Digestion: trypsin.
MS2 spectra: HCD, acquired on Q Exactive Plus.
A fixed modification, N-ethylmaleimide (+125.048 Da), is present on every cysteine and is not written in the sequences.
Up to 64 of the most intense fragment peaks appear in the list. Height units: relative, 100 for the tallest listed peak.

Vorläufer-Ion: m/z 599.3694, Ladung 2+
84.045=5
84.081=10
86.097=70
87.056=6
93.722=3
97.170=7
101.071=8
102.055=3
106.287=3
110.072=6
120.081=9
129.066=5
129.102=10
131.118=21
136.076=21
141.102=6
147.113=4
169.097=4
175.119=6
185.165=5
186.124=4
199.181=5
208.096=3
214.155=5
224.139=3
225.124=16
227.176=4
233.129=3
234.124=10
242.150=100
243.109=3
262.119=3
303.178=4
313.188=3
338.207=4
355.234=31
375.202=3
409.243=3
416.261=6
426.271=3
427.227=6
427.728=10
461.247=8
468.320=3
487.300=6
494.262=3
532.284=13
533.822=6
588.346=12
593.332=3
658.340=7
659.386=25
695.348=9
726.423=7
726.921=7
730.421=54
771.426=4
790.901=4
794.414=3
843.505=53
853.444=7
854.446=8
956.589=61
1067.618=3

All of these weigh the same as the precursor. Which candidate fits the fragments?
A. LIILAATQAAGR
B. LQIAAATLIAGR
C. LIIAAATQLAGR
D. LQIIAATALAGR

Candidate D. Series b and y, matched ions: 3 for A, 8 for B, 4 for C and 12 for D.

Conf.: almost certain, 99%
Peak assignments:
| m/z | ion |
|---|---|
| 84.05 | Q-NH3 immonium |
| 86.10 | L/I immonium |
| 101.07 | Q immonium |
| 129.07 | internal-AG |
| 175.12 | y1+ |
| 199.18 | internal-II-CO |
| 214.16 | a2+ |
| 224.14 | b2-H2O+ |
| 225.12 | b2-NH3+ |
| 227.18 | internal-II |
| 242.15 | b2+ |
| 303.18 | y3+ |
| 313.19 | internal-ALAG |
| 338.21 | b3-NH3+ |
| 355.23 | b3+ |
| 416.26 | y4+ |
| 426.27 | internal-QIIA |
| 468.32 | b4+ |
| 487.30 | y5+ |
| 533.82 | y11-H2O++ |
| 588.35 | y6+ |
| 659.39 | y7+ |
| 730.42 | y8+ |
| 843.51 | y9+ |
| 956.59 | y10+ |
| 1067.62 | y11-NH3+ |
Probable second peptide in the scan: SAIKEEIPAPYVFAEK (3+, m/z 597.99): y1+ 147.11, y4+ 494.26, y5+ 593.33, b6+ 658.34, b7+ 771.43, y7+ 853.44